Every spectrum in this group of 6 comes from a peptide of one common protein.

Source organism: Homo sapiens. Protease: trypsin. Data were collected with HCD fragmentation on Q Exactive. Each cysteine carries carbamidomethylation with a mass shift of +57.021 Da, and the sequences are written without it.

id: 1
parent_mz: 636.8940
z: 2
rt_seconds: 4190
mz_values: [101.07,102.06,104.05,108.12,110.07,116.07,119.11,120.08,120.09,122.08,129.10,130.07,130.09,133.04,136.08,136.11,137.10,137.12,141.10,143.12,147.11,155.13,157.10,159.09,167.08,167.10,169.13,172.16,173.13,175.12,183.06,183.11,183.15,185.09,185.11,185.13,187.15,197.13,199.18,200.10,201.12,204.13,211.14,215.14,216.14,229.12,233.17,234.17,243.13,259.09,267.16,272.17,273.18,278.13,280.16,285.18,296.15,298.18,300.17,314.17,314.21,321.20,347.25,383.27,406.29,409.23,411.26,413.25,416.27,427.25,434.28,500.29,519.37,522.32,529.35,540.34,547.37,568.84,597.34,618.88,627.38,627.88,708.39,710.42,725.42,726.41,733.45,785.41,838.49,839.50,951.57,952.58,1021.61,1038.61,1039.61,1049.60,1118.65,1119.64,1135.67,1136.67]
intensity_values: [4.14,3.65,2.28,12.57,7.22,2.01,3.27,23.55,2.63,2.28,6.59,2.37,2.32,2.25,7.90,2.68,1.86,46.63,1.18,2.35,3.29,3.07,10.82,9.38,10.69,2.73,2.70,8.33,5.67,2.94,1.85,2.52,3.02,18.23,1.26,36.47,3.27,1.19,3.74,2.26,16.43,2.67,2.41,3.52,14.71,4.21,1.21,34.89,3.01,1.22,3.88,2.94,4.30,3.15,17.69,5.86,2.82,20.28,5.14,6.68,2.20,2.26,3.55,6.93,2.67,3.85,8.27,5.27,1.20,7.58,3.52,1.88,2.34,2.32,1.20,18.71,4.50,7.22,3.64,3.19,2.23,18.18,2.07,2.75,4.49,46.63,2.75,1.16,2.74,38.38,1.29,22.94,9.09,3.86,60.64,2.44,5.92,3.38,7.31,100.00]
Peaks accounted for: 185.13 y1 +R(+10), 314.17 y2 +E, 427.25 y3 +L, 540.34 y4 +L, 726.41 y5 +W, 839.50 y6 +L, 952.58 y7 +L, 1039.61 y8 +S, 1136.67 y9 +P, 568.84 y9^2, 234.17 b2 +K(+8)P, 321.20 b3 +S, 434.28 b4 +L, 547.37 b5 +L, 733.45 b6 +W, 1021.61 y8-H2O, 1118.65 y9-H2O, 1119.64 y9-NH3, 529.35 b5-H2O, 406.29 a4, 519.37 a5, 627.88 p-H2O^2, 157.10 internal-PS-CO, 167.08 internal-PS-H2O, 173.13 internal-SL-CO, 183.11 internal-SL-H2O, 185.09 internal-PS, 201.12 internal-SL, 215.14 internal-LE-CO, 243.13 internal-LE, 272.17 internal-LW-CO, 280.16 internal-PSL-H2O, 298.18 internal-PSL, 300.17 internal-LW, 314.21 internal-SLL, 411.26 internal-PSLL, 413.25 internal-LLW, 597.34 internal-PSLLW, 710.42 internal-PSLLWL, 102.06 immonium E, 159.09 immonium W
Call: K(+8)PSLLWLLER(+10)
Confidence: firm, 99%

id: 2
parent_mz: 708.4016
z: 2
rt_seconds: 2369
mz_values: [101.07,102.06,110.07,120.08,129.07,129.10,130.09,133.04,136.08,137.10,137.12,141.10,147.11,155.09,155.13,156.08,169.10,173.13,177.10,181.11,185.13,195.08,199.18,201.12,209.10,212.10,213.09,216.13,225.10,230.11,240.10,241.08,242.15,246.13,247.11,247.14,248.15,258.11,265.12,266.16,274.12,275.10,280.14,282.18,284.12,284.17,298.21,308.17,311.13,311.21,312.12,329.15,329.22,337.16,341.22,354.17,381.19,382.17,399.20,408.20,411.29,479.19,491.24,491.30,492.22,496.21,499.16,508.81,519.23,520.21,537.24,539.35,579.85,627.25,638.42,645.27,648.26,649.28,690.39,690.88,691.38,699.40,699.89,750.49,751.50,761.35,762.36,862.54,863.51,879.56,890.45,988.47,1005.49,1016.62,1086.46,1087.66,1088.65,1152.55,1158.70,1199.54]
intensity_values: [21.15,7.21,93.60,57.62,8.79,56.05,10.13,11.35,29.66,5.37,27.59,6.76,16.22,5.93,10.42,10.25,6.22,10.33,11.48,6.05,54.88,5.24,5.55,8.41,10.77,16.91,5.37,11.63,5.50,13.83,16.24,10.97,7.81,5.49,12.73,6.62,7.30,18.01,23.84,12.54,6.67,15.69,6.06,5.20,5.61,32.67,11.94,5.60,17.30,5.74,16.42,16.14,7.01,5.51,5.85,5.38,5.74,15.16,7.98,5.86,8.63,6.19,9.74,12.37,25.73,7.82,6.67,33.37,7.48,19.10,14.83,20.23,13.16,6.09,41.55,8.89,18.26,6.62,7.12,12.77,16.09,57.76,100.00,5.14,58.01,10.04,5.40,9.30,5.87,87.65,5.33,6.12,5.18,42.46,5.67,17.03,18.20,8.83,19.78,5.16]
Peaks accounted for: 185.13 y1 +R(+10), 298.21 y2 +I, 411.29 y3 +L, 539.35 y4 +Q, 638.42 y5 +V, 751.50 y6 +I, 879.56 y7 +Q, 1016.62 y8 +H, 508.81 y8^2, 1087.66 y9 +A, 1158.70 y10 +A, 579.85 y10^2, 258.11 b2 +QE, 329.15 b3 +A, 537.24 b5 +AH, 862.54 y7-NH3, 240.10 b2-H2O, 241.08 b2-NH3, 311.13 b3-H2O, 312.12 b3-NH3, 382.17 b4-H2O, 519.23 b5-H2O, 520.21 b5-NH3, 101.07 a1, 230.11 a2, 699.40 p-H2O^2, 699.89 p-NH3^2, 181.11 internal-AH-CO, 209.10 internal-AH, 242.15 internal-QI, 280.14 internal-AAH, 337.16 internal-AHQ, 341.22 internal-QIV, 408.20 internal-AAHQ, 102.06 immonium E, 110.07 immonium H, 1088.65 y9 13C
Call: QEAAHQIVQLIR(+10)
Confidence: firm, 99%

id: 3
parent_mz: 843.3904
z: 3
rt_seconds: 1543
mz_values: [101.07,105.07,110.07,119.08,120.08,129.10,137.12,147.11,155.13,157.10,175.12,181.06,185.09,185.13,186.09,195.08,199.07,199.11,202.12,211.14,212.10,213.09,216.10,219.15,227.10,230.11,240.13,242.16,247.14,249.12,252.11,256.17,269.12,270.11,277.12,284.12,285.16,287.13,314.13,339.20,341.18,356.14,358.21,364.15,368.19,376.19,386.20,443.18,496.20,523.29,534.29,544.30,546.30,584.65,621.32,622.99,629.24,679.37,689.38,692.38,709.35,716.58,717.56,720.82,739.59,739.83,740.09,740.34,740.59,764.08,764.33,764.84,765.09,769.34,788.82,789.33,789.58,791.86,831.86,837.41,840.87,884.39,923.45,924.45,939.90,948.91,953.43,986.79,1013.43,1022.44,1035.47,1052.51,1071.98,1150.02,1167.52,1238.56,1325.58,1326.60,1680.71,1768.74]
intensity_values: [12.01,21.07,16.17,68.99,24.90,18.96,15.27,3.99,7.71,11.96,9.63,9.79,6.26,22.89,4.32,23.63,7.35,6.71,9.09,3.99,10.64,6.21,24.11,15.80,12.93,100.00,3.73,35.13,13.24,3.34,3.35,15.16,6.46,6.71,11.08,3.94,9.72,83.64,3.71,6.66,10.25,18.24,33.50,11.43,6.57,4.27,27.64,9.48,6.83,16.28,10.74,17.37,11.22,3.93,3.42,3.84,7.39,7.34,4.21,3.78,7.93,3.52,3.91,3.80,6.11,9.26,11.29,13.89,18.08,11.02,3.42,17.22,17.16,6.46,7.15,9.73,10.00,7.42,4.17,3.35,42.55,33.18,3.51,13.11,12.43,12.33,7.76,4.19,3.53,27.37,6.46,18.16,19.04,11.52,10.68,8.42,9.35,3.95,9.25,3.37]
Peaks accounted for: 155.13 y1 +K(+8), 242.16 y2 +S, 523.29 y4 +R(+10)D, 709.35 y6 +AD, 837.41 y7 +Q, 924.45 y8 +S, 1052.51 y9 +Q, 1167.52 y10 +D, 1238.56 y11 +A, 1325.58 y12 +S, 840.87 y15^2 +PEE, 884.39 y16^2 +S, 948.91 y17^2 +E, 1022.44 y18^2 +F, 1071.98 y19^2 +V, 1150.02 y21^2 +GV, 230.11 b2 +TQ, 287.13 b3 +G, 386.20 b4 +V, 137.12 y1-H2O, 1035.47 y9-NH3, 831.86 y15-H2O^2, 939.90 y17-H2O^2, 1013.43 y18-H2O^2, 212.10 b2-H2O, 213.09 b2-NH3, 269.12 b3-H2O, 270.11 b3-NH3, 368.19 b4-H2O, 202.12 a2, 358.21 a4, 129.10 internal-GV-CO, 157.10 internal-GV, 185.09 internal-SP, 186.09 internal-QG, 199.11 internal-PE-CO, 216.10 internal-QS, 219.15 internal-VF-CO, 227.10 internal-PE, 247.14 internal-VF, 249.12 internal-FE-CO, 256.17 internal-GVV, 277.12 internal-FE, 285.16 internal-QGV, 314.13 internal-ESP, 356.14 internal-PEE, 364.15 internal-FES, 376.19 internal-VFE, 443.18 internal-ESPE, 629.24 internal-PEESAD, 101.07 immonium Q, 120.08 immonium F
Call: TQGVVFESPEESADQSQADR(+10)DSK(+8)
Confidence: firm, 99%

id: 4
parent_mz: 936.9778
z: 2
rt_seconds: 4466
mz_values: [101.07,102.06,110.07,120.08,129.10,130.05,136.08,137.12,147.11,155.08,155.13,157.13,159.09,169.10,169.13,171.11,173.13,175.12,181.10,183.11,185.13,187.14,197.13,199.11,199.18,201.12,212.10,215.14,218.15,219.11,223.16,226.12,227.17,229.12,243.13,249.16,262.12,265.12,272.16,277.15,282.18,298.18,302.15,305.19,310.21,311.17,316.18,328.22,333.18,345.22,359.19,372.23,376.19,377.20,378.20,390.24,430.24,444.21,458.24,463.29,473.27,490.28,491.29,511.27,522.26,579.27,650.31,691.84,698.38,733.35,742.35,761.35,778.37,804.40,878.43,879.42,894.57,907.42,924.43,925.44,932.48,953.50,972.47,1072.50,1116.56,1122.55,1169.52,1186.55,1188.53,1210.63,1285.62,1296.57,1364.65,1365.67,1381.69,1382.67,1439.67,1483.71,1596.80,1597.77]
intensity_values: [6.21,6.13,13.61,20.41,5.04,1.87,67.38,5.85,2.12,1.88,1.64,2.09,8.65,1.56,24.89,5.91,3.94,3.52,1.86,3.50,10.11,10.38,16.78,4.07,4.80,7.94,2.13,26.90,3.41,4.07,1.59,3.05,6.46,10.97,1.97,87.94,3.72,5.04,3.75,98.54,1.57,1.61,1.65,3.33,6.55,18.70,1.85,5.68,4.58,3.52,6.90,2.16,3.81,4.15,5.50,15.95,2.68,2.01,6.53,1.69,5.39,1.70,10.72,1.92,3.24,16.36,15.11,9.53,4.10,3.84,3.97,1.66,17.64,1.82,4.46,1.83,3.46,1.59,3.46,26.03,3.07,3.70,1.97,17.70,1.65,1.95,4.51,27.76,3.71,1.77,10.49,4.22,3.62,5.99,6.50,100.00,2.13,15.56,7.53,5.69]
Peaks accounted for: 185.13 y1 +R(+10), 272.16 y2 +S, 359.19 y3 +S, 522.26 y4 +Y, 579.27 y5 +G, 650.31 y6 +A, 778.37 y7 +Q, 925.44 y8 +F, 1072.50 y9 +F, 1186.55 y10 +N, 1285.62 y11 +V, 1382.67 y12 +P, 691.84 y12^2, 1483.71 y13 +T, 1596.80 y14 +L, 277.15 b2 +YL, 390.24 b3 +L, 491.29 b4 +T, 761.35 y7-NH3, 1169.52 y10-NH3, 1364.65 y12-H2O, 733.35 y13-H2O^2, 372.23 b3-H2O, 473.27 b4-H2O, 249.16 a2, 463.29 a4, 169.13 internal-PV-CO, 171.11 internal-TP-CO, 181.10 internal-TP-H2O, 187.14 internal-LT-CO, 197.13 internal-PV, 199.11 internal-TP, 199.18 internal-LL-CO, 215.14 internal-LT, 227.17 internal-LL, 262.12 internal-NF, 298.18 internal-TPV, 310.21 internal-LLT-H2O, 311.17 internal-PVN, 328.22 internal-LLT, 101.07 immonium Q, 120.08 immonium F, 136.08 immonium Y
Call: YLLTPVNFFQAGYSSR(+10)
Confidence: firm, 99%

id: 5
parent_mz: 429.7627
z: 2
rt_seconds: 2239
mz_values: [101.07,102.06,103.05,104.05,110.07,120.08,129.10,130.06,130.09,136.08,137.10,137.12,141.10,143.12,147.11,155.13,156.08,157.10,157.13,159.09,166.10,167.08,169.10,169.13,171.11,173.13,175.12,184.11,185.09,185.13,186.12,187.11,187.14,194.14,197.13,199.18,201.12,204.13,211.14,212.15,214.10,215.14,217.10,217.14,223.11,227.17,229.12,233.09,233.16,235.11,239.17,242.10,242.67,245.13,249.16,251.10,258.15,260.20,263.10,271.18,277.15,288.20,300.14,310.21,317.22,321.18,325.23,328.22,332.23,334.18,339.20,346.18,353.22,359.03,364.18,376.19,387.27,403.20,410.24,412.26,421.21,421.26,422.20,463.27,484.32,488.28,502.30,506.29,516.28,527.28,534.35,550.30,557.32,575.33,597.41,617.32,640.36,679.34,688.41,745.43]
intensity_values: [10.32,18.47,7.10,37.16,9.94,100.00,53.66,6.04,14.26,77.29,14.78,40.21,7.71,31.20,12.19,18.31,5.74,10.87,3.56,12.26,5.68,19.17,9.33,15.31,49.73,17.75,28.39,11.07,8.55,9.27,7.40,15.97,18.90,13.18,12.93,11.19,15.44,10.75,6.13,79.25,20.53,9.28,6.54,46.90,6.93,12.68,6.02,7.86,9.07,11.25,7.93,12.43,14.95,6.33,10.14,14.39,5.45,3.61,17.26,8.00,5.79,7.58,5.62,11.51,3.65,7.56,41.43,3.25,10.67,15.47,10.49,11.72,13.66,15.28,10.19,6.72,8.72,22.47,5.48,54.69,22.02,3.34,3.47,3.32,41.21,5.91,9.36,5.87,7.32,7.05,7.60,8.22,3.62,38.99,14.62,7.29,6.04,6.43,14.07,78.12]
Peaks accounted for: 155.13 y1 +K(+8), 212.15 y2 +G, 325.23 y3 +L, 412.26 y4 +S, 575.33 y5 +Y, 688.41 y6 +L, 745.43 y7 +G, 171.11 b2 +IG, 137.12 y1-H2O, 194.14 y2-H2O, 557.32 y5-H2O, 516.28 b5-H2O, 143.12 a2, 258.15 internal-SLG, 334.18 internal-GLY, 346.18 internal-LYS-H2O, 364.18 internal-LYS, 421.21 internal-GLYS, 136.08 immonium Y
Call: IGLYSLGK(+8)
Confidence: firm, 99%

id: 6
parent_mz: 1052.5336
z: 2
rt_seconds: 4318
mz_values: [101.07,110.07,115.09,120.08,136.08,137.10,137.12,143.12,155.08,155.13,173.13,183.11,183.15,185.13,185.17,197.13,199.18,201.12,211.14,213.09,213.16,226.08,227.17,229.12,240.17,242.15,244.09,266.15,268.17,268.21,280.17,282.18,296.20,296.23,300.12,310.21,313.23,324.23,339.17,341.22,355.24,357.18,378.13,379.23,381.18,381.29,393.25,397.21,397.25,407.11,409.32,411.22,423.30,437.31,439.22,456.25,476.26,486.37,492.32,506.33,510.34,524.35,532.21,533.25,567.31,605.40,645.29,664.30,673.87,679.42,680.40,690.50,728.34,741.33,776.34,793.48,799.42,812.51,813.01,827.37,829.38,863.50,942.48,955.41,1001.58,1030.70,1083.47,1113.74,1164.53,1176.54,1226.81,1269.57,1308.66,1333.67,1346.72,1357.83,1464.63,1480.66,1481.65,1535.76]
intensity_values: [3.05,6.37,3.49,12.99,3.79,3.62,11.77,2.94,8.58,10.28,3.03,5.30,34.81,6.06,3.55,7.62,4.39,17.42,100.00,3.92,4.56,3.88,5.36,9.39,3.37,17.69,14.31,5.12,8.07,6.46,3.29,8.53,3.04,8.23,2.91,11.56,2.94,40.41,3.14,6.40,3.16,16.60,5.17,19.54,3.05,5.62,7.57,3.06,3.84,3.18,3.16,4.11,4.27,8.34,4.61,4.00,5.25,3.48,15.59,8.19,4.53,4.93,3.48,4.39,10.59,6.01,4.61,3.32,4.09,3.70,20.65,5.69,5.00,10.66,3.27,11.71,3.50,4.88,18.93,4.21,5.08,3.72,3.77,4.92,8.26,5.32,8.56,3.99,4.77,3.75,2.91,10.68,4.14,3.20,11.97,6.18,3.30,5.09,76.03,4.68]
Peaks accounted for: 185.13 y1 +R(+10), 533.25 y5, 664.30 y6 +M, 827.37 y7 +Y, 955.41 y8 +Q, 1083.47 y9 +Q, 1269.57 y11 +SV, 1481.65 y13 +PD, 741.33 y13^2, 201.12 b2 +IS, 397.25 b4 +VP, 510.34 b5 +L, 1164.53 y10-H2O, 1464.63 y13-NH3, 183.11 b2-H2O, 282.18 b3-H2O, 379.23 b4-H2O, 492.32 b5-H2O, 605.40 b6-H2O, 173.13 a2, 300.12 internal-PDS, 310.21 internal-VPL, 324.23 internal-PLI, 101.07 immonium Q, 136.08 immonium Y
Call: ISVPLIPDSVQQYMSSSSR(+10)
Confidence: firm, 99%

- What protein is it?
  5' exonuclease Apollo (DCLRE1B, Q9H816).

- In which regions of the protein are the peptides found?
  QEAAHQIVQLIR (159-170), IGLYSLGK (179-186), ISVPLIPDSVQQYMSSSSR (314-332), KPSLLWLLER (333-342), TQGVVFESPEESADQSQADRDSK (349-371), YLLTPVNFFQAGYSSR (504-519).

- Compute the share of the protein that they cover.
  Sequence coverage: 88/532 residues, 17%.